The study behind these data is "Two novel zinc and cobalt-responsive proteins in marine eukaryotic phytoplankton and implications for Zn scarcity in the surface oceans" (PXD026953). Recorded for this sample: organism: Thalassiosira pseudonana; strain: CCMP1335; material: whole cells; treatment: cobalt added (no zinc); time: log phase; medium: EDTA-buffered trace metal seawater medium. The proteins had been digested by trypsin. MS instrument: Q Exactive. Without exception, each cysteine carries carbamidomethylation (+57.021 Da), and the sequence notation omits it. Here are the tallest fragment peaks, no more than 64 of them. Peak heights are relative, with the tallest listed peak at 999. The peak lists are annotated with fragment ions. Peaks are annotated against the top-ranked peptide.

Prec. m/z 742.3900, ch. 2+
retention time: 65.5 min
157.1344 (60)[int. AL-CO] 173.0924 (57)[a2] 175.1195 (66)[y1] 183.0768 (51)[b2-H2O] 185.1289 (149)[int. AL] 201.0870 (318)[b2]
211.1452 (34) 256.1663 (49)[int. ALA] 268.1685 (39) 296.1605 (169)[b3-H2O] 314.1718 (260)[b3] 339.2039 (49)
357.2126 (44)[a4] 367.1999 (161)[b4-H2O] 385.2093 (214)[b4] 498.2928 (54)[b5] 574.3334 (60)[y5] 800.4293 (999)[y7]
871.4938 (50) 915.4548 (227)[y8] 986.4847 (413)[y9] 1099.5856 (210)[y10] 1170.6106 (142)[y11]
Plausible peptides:
1) EALALADPEVQTAR | confident
Formula: C63H106N18O23 | Calculated monoisotopic mass: 1482.7678 Da | Precursor error: -1.6 ppm | Backbone bonds with an ion: 8 of 13 | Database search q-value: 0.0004 | Observed mass: 1482.765 Da